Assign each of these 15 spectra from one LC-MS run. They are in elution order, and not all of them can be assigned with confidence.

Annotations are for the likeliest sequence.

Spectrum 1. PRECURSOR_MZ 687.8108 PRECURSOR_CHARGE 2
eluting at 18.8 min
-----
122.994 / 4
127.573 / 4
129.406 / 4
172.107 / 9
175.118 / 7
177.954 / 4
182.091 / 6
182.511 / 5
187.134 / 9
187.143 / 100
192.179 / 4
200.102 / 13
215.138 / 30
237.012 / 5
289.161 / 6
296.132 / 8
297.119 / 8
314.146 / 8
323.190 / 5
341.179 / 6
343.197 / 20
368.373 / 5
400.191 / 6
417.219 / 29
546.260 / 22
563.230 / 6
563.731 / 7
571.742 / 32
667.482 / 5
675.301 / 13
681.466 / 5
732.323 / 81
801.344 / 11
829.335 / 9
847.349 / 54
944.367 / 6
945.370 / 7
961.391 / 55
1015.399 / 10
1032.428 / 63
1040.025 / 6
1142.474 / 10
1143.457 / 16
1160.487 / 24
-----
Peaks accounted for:
- 187.143: a2
- 732.323: y7
- 1032.428: y10
- 961.391: y9
- 847.349: y8
- 571.742: y11-H2O++
- 215.138: b2
- 417.219: y4
- 1160.487: y11
- 546.260: y5
- 343.197: b3
- 1143.457: y11-NH3
- 200.102: QA internal
- 675.301: y6
- 1142.474: y11-H2O
- 1015.399: y10-NH3
- 172.107: QA-CO internal
- 829.335: y8-H2O
- 314.146: QAN internal
- 175.118: y1
- 945.370: y9-NH3 13C
- 289.161: y2
- 944.367: y9-NH3
- 400.191: y4-NH3
Ranked matches:
1. TIQANN(deam)GEEGANR 99%
Molecular formula: C53H87N19O24
Organism: Flavobacterium johnsoniae
Observed mass: 1373.607 Da

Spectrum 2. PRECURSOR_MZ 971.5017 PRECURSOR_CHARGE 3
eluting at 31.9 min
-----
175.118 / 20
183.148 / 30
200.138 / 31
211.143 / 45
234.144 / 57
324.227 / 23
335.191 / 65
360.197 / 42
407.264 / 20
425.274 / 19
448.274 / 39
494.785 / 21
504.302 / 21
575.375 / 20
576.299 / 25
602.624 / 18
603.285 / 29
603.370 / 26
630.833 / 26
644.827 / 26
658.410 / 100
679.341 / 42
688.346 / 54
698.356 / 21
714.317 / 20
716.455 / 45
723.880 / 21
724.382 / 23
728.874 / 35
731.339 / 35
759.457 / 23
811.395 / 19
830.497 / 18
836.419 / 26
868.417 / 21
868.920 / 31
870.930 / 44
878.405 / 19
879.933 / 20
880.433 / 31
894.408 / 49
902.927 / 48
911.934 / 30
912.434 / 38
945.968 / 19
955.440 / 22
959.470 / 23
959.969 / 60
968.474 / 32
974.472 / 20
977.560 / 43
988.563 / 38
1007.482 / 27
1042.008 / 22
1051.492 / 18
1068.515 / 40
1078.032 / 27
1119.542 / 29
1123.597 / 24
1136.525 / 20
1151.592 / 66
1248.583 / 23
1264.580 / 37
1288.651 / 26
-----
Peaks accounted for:
- 658.410: y6
- 1151.592: b10
- 335.191: y3
- 959.969: b17-NH3++
- 234.144: y2
- 688.346: b12++
- 902.927: b16-H2O++
- 211.143: PI internal
- 716.455: b6
- 977.560: y9
- 679.341: b12-H2O++
- 1068.515: b19-H2O++
- 448.274: y4
- 912.434: b16++ 13C
- 988.563: b9
- 728.874: b13-H2O++
- 968.474: b17++
- 868.920: b15++ 13C
- 183.148: PI-CO internal
- 911.934: b16++
- 1119.542: b20-NH3++
- 644.827: b11++
- 1288.651: b11
- 603.370: b5
- 576.299: b10++
- 1123.597: a10
- 959.470: b17-H2O++
- 324.227: PLL internal
- 759.457: y7
- 1042.008: b18++
- 868.417: b15++
- 504.302: b4
- 494.785: b9++
- 175.118: b3-H2O++
- 575.375: a5
- 811.395: b14++
- 425.274: TPLL internal
- 830.497: y8
Ranked matches:
1. RPIHVISANM(diox)HSVM(ox)NSIFATPLLTSK 90%
Molecular formula: C127H210N36O38S2
Organism: Flavobacterium johnsoniae
Observed mass: 2911.483 Da

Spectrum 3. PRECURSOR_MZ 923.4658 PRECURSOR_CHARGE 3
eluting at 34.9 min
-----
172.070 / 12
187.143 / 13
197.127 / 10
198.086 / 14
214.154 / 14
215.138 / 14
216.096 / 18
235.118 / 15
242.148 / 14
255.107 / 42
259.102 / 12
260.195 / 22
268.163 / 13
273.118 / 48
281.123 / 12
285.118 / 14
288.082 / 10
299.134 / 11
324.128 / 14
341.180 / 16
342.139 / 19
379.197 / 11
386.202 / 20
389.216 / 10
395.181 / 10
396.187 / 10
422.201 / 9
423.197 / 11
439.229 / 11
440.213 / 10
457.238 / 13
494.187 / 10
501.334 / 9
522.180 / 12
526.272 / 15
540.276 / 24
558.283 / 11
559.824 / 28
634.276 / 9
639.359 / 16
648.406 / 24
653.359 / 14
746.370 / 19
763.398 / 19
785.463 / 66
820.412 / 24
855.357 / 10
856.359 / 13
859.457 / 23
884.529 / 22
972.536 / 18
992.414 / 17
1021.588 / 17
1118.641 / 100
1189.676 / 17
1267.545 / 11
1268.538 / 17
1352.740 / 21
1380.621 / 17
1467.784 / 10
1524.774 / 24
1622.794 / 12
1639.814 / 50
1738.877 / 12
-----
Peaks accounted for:
- 1118.641: y9
- 785.463: y6
- 1639.814: y14
- 273.118: b3
- 255.107: b3-H2O
- 559.824: y9++
- 540.276: b6-H2O
- 648.406: y5
- 1524.774: y13
- 820.412: y14++
- 260.195: y2
- 884.529: y7
- 1352.740: y11
- 386.202: b4
- 746.370: PHVHFQ internal
- 216.096: SQ internal
- 1021.588: y8
- 1189.676: y10
- 526.272: HFQI internal
- 235.118: PH internal
- 242.148: QI internal
- 215.138: TL internal
- 214.154: QI-CO internal
- 198.086: SQ-H2O internal
- 653.359: b7-H2O
- 457.238: b5
- 187.143: y3++
- 172.070: GN internal
- 1622.794: y14-NH3
- 259.102: GNS internal
- 1738.877: y15
- 439.229: b5-H2O
- 558.283: b6
- 197.127: TL-H2O internal
- 288.082: N(deam)GD internal
- 389.216: FQI internal
- 440.213: b5-NH3
- 501.334: y4
Ranked matches:
1. GSQIATLGNSTVN(deam)GDYAPHVHFQIIK 90%
Molecular formula: C123H190N34O39
Organism: Flavobacterium johnsoniae
Observed mass: 2767.376 Da

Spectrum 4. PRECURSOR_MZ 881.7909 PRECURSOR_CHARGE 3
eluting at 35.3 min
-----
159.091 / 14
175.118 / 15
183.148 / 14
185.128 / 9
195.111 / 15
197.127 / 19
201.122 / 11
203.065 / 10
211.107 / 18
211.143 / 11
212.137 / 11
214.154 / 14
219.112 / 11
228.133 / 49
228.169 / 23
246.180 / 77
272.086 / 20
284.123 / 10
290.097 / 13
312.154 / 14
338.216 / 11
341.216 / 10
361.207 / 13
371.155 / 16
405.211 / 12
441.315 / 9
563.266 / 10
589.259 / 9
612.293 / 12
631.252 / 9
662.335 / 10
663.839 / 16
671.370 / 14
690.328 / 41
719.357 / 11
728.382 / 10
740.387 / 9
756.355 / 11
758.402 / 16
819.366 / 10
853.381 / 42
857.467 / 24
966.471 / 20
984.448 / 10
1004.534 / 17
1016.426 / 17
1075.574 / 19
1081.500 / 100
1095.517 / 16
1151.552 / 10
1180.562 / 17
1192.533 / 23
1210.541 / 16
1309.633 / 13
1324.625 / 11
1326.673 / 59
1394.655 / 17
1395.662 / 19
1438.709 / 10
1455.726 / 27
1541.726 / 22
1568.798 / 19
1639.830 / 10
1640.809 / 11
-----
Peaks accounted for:
- 246.180: y2
- 1326.673: y11
- 690.328: PNNH(cam)AV internal
- 1455.726: y12
- 857.467: b8
- 228.169: b2
- 272.086: SDS-H2O internal
- 1075.574: b10
- 1568.798: y13
- 1004.534: b9
- 758.402: b7
- 663.839: y11++
- 671.370: b6
- 290.097: SDS internal
- 361.207: y3
- 405.211: SVFA internal
- 338.216: b3-H2O
- 211.143: b2-NH3
- 719.357: y12-H2O++
- 1639.830: y14
- 341.216: VQL internal
- 740.387: b7-H2O
Ranked matches:
1. KVQLSDSVFAIEPNNH(cam)AVYLDVK 35%
Observed mass: 2642.351 Da

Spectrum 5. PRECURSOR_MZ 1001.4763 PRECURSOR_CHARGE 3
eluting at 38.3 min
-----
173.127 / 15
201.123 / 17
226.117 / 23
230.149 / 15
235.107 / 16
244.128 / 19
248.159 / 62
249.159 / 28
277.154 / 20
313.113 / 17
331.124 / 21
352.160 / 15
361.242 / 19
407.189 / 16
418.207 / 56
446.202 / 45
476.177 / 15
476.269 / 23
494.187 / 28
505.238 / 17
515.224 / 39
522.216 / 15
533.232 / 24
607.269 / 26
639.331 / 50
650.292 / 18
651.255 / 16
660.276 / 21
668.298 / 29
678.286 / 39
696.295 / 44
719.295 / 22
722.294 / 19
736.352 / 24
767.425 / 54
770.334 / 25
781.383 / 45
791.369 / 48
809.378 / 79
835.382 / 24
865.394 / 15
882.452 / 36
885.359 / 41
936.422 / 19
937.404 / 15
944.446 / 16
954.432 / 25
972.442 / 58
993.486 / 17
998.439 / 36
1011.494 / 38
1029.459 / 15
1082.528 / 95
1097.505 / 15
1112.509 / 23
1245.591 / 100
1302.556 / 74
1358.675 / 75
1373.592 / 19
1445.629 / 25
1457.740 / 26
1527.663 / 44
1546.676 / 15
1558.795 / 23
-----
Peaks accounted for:
- 1245.591: y10
- 1082.528: y9
- 809.378: b7
- 1358.675: y11
- 1302.556: b12
- 248.159: y2
- 972.442: b8
- 418.207: a4
- 767.425: y6
- 639.331: y5
- 791.369: b7-H2O
- 446.202: b4
- 781.383: a7
- 1527.663: b15-H2O
- 696.295: b6
- 515.224: b5-H2O
- 678.286: b6-H2O
- 1011.494: y8
- 882.452: y7
- 668.298: a6
- 249.159: YI-CO internal
- 1457.740: y12
- 954.432: b8-H2O
- 533.232: b5
- 476.269: y4
- 226.117: b2
- 1558.795: y13
- 331.124: GTGD internal
- 277.154: YI internal
- 244.128: DK internal
- 1373.592: b13
- 361.242: y3
- 201.123: TV internal
- 505.238: a5
- 993.486: y8-H2O
- 407.189: DKY internal
- 944.446: a8
- 235.107: YA internal
- 522.216: DKYD internal
- 173.127: TV-CO internal
- 1029.459: b9
- 230.149: y2-H2O
Ranked matches:
1. KN(-nh3)GYSYIYGTGDAATVLYAEDKYDITK 65%
Observed mass: 3001.407 Da

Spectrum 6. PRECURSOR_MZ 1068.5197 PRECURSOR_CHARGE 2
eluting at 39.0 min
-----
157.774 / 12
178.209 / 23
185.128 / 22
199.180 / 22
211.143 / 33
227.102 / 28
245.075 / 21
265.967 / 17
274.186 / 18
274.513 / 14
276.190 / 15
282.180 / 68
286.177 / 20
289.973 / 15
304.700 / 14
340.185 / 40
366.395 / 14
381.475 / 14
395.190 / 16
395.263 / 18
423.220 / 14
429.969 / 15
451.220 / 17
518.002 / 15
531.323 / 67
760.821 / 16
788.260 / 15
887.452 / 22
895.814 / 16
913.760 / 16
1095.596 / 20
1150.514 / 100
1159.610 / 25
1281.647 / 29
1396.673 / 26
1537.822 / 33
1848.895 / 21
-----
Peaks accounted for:
- 1150.514: y10
- 282.180: b3
- 211.143: b2
- 887.452: b8
- 286.177: ALT internal
- 395.263: b4
- 395.190: PPAE internal
Ranked matches:
1. (+26)-IAALTNNYVPPAEAC(cam)NTYK 40%
Observed mass: 2135.025 Da

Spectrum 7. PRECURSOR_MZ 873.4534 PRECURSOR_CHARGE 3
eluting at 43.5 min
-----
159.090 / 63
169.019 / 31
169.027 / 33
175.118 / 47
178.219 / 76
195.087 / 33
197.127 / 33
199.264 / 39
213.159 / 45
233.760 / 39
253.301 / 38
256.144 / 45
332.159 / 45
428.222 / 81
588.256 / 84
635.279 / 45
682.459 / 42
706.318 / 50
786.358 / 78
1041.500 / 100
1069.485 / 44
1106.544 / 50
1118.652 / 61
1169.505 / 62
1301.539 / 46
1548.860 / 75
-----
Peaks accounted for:
- 588.256: b5
- 428.222: b4
- 786.358: b7
- 1548.860: y13
- 159.090: W immonium
- 1118.652: y9
- 332.159: PSF internal
- 1069.485: b9
Ranked matches:
1. RVGDC(cam)PTPWPSFVIVVRDEFLK selected as M+1 60%
Observed mass: 2617.338 Da (M+1 peak)

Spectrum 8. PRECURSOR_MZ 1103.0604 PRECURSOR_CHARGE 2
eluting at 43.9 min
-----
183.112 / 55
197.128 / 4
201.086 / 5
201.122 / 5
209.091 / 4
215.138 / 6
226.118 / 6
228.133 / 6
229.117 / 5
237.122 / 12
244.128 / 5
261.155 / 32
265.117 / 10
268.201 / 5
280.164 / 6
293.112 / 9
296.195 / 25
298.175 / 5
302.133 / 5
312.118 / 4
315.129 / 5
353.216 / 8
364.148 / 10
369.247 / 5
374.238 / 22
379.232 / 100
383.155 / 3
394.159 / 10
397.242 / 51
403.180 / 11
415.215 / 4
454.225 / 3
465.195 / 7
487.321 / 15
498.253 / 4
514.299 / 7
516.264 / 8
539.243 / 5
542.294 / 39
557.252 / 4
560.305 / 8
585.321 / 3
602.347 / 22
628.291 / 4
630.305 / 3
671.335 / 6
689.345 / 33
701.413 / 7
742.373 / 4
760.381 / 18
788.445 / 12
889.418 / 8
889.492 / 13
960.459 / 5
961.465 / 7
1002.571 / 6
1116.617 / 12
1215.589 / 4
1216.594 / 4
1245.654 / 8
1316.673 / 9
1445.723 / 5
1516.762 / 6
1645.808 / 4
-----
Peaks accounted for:
- 379.232: b4-H2O
- 183.112: b2
- 397.242: b4
- 542.294: b5-H2O
- 689.345: b6
- 261.155: y2
- 296.195: b3
- 374.238: y3
- 602.347: y5
- 760.381: b7
- 487.321: y4
- 889.492: y8
- 788.445: y7
- 237.122: TY-CO internal
- 1116.617: y10
- 403.180: TSVD internal
- 265.117: TY internal
- 394.159: TYE internal
- 364.148: YEA internal
- 1316.673: y12
- 293.112: YE internal
- 1245.654: y11
- 560.305: b5
- 889.418: b8
- 701.413: y6
- 465.195: TYEA internal
- 1516.762: y14
- 228.133: NI internal
- 671.335: b6-H2O
- 1002.571: y9
- 215.138: IT internal
- 1445.723: y13
- 229.117: DI internal
- 201.086: EA internal
- 244.128: y2-NH3
- 960.459: b9
- 302.133: SVD internal
- 268.201: a3
- 201.122: DI-CO internal
- 369.247: a4
- 315.129: AEN internal
- 742.373: b7-H2O
- 197.128: IT-H2O internal
- 1645.808: y15
- 415.215: SVDI internal
- 585.321: y5-NH3
Ranked matches:
1. (+26)-VGITYEAEAENITSVDIINK 90%
Organism: Flavobacterium johnsoniae
Observed mass: 2204.106 Da

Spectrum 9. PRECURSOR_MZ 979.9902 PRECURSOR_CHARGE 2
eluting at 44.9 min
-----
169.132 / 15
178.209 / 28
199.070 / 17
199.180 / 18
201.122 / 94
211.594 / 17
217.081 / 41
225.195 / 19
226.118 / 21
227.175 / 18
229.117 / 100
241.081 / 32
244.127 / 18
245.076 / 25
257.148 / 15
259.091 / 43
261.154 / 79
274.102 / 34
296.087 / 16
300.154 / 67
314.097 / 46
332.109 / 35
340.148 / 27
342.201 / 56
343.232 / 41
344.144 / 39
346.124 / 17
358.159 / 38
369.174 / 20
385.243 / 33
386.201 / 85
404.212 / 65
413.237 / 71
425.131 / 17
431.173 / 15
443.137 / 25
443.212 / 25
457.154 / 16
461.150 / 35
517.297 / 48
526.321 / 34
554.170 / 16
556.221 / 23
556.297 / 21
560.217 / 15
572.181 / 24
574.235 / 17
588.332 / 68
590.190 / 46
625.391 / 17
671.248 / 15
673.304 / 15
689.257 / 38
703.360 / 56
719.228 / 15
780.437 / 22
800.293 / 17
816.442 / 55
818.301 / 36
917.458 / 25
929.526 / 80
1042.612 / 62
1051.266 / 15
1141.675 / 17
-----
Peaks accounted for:
- 229.117: b2
- 201.122: a2
- 386.201: y3-H2O
- 929.526: y8
- 261.154: y2
- 413.237: LLDA internal
- 588.332: y5
- 300.154: LDA internal
- 404.212: y3
- 1042.612: y9
- 703.360: y6
- 342.201: EVI internal
- 816.442: y7
- 517.297: y4
- 314.097: EDS-H2O internal
- 259.091: EE internal
- 217.081: SE internal
- 344.144: b3
- 689.257: b6
- 358.159: EEV internal
- 818.301: b7
- 332.109: EDS internal
- 461.150: EDSE internal
- 241.081: EE-H2O internal
- 340.148: EEV-H2O internal
- 443.212: DAIE(me) internal
- 245.076: ED internal
- 227.175: IL internal
- 244.127: y2-NH3
- 199.180: IL-CO internal
- 346.124: SEE internal
- 800.293: b7-H2O
- 199.070: SE-H2O internal
- 1141.675: y10
- 671.248: b6-H2O
- 431.173: b4
- 257.148: IE(me) internal
- 560.217: b5
Ranked matches:
1. VEDSEEEVILLDAIE(me)NK 90%
Molecular formula: C84H139N19O34
Organism: Flavobacterium johnsoniae
Observed mass: 1957.966 Da

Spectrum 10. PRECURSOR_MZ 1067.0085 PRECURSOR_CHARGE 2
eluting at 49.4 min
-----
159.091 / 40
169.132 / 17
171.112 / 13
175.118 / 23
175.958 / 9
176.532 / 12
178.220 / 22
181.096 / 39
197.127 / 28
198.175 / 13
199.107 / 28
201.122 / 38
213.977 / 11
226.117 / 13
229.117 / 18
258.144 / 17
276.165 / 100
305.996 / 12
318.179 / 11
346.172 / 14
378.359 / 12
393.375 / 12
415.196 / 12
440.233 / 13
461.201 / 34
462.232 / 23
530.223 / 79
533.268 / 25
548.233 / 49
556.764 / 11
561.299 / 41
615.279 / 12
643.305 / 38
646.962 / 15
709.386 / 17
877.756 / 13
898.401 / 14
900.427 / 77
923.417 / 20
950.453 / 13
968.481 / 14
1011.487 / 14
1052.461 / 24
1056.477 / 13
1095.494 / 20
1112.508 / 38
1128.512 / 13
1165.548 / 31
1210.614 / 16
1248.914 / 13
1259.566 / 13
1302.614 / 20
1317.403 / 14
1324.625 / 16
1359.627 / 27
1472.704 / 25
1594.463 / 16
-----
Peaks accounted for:
- 530.223: b5-H2O
- 548.233: b5
- 159.091: W immonium
- 181.096: b2-H2O
- 201.122: SI internal
- 643.305: b6-H2O
- 461.201: b4
- 1165.548: y10
- 199.107: b2
- 1359.627: y12
- 1472.704: y13
- 533.268: y4
- 1052.461: y9
- 462.232: y3
- 923.417: y8
- 1302.614: y11
- 258.144: y2-H2O
- 1210.614: b11
- 346.172: b3
- 968.481: b9
- 171.112: a2
- 318.179: a3
Ranked matches:
1. (ac)-VGFDSIIGHLEGGFEAWEK 90%
Molecular formula: C99H141N23O30
Organism: Flavobacterium johnsoniae
Observed mass: 2132.002 Da

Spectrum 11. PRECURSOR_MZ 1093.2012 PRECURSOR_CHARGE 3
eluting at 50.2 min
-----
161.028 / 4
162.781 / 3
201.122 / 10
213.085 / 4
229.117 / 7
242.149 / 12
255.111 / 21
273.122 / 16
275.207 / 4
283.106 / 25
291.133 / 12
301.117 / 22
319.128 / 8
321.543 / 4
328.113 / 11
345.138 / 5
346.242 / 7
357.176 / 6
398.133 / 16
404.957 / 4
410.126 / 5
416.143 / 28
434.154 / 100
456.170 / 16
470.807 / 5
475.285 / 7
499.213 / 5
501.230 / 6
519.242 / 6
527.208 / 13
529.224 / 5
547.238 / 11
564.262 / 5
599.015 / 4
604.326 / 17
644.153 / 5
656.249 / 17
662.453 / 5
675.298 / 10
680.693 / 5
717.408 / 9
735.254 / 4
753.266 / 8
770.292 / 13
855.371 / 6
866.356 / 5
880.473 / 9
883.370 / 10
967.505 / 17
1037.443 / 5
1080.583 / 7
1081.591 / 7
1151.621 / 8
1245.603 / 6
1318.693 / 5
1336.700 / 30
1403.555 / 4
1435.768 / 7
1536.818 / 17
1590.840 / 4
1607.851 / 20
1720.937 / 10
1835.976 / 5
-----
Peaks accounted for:
- 434.154: b3
- 1336.700: y12
- 416.143: b3-H2O
- 301.117: b2-H2O
- 1607.851: y15
- 967.505: y8
- 656.249: PDDQAE internal
- 604.326: y5
- 1536.818: y14
- 456.170: PDDQ internal
- 527.208: PDDQA internal
- 291.133: a2
- 242.149: IQ internal
- 328.113: PDD internal
- 547.238: b4
- 201.122: TV internal
- 675.298: b5
- 1720.937: y16
- 880.473: y7
- 717.408: y6
- 319.128: b2
- 1151.621: y10
- 1081.591: y9 13C
- 1435.768: y13
- 475.285: y4
- 1080.583: y9
- 229.117: DI internal
- 346.242: y3
- 357.176: DIQ internal
- 519.242: a4
- 1245.603: y23++
- 529.224: b4-H2O
- 1318.693: y12-H2O
- 1590.840: y15-NH3
- 275.207: y2
- 213.085: PD internal
Ranked matches:
1. (ac)-EFDIQIPDDQAENIATVGQAISYIEEAKK 85%
Molecular formula: C144H225N35O52
Organism: Flavobacterium johnsoniae
Observed mass: 3276.582 Da

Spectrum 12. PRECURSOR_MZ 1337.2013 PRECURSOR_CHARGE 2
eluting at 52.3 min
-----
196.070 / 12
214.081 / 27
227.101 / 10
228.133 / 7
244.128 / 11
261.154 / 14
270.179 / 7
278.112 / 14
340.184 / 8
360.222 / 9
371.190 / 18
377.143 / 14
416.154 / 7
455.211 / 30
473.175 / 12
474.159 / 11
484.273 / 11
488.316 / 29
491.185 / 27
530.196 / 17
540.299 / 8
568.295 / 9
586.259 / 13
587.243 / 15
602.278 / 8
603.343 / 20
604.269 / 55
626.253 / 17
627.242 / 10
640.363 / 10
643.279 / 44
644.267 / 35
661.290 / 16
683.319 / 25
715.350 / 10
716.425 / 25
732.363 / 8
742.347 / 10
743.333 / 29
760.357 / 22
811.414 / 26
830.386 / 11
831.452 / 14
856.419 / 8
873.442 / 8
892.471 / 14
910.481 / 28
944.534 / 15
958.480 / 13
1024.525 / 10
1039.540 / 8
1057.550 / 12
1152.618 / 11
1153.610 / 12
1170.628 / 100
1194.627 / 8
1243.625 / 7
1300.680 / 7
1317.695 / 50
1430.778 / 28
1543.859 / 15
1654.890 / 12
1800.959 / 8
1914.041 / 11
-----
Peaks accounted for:
- 1170.628: y10
- 604.269: b5
- 1317.695: y11
- 643.279: b6-H2O
- 644.267: b6-NH3
- 455.211: PEID internal
- 488.316: y4
- 743.333: b7-NH3
- 1430.778: y12
- 491.185: b4
- 214.081: b2
- 683.319: PEIDID internal
- 716.425: y6
- 760.357: b7
- 603.343: y5
- 371.190: LEQ internal
- 661.290: b6
- 944.534: y8
- 1543.859: y13
- 587.243: b5-NH3
- 278.112: NY internal
- 892.471: y15-NH3++
- 831.452: y7
- 261.154: y2
- 377.143: b3
- 586.259: b5-H2O
- 1153.610: y10-NH3
- 473.175: b4-H2O
- 196.070: b2-H2O
- 1654.890: y14-NH3
- 484.273: LEQI internal
- 1152.618: y10-H2O
- 474.159: b4-NH3
- 244.128: y2-NH3
- 1914.041: y16
- 742.347: b7-H2O
- 227.101: PE internal
- 568.295: PEIDI internal
- 360.222: y3
- 732.363: a7
- 1800.959: y15
- 873.442: b8
- 856.419: b8-NH3
- 340.184: PEI internal
- 228.133: NL internal
- 1243.625: b11
- 1300.680: y11-NH3
- 270.179: LGV internal
Ranked matches:
1. (ac)-GNYNLGVLEQIIFPEIDIDKVNK 60%
Observed mass: 2672.388 Da

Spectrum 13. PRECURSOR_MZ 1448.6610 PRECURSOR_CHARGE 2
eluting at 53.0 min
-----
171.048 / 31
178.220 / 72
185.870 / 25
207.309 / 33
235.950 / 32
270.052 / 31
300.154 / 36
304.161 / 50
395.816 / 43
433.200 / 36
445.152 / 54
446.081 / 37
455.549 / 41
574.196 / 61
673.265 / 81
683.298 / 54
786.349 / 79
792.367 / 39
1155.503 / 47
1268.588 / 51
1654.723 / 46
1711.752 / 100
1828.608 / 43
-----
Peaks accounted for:
- 1711.752: y15
- 673.265: b6
- 786.349: b7
- 574.196: b5
- 445.152: b4
- 683.298: y5
- 1268.588: y10
- 304.161: y2
- 1155.503: y9
- 1654.723: y14
- 792.367: y13++
- 300.154: AEV internal
- 433.200: y3
Ranked matches:
1. DEEAEVIVLSVGAEADITELESYEER selected as M+1 90%
Molecular formula: C123H195N29O51
Organism: Flavobacterium johnsoniae
Observed mass: 2895.307 Da (M+1 peak)

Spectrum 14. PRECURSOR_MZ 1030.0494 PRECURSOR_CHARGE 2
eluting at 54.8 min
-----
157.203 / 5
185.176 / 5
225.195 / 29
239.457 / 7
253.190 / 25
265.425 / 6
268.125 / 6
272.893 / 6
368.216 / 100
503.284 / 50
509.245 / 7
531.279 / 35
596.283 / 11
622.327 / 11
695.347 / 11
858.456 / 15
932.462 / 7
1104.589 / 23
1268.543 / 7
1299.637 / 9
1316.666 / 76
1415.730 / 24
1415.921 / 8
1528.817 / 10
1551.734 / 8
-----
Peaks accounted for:
- 368.216: b3
- 1316.666: y11
- 503.284: a4
- 531.279: b4
- 225.195: a2
- 253.190: b2
- 1415.730: y12
- 1104.589: y9
- 858.456: y7
- 695.347: PDFVHV internal
- 596.283: PDFVH internal
- 622.327: y5
- 1528.817: y13
- 1299.637: y11-NH3
- 509.245: y4
Ranked matches:
1. (+26)-LLDYIVPDFVHVLYNGR 85%
Organism: Flavobacterium johnsoniae
Observed mass: 2058.084 Da

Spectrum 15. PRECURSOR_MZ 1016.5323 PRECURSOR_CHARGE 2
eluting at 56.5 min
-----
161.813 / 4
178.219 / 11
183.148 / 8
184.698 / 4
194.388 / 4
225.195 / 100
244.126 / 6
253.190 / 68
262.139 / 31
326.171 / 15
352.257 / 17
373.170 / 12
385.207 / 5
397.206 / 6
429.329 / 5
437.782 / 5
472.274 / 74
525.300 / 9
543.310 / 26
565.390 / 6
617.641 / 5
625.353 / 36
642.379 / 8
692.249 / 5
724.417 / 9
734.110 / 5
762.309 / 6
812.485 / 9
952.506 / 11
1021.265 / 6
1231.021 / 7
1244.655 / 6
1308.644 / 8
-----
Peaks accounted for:
- 225.195: a2
- 472.274: y4
- 253.190: b2
- 625.353: b6
- 262.139: y2
- 543.310: y5
- 352.257: b3
- 326.171: PLD internal
- 373.170: VTDG internal
- 724.417: b7
- 812.485: y8
- 525.300: y5-H2O
- 642.379: y6
- 1308.644: y12
- 244.126: y2-H2O
- 397.206: APLD internal
- 385.207: DGLV internal
Ranked matches:
1. (+26)-LIVTDGVFSM(ox)DGLVAPLDK 90%
Organism: Flavobacterium johnsoniae
Observed mass: 2031.050 Da

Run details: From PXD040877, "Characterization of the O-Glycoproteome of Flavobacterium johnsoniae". Species: Flavobacterium johnsoniae UW101. Recorded for this sample: strain: UW101; material: soluble fraction; extract: SDS-PAGE gel bands, trypsin digest. The peptides result from digestion with trypsin. Mass spectrometer: Orbitrap Fusion Lumos.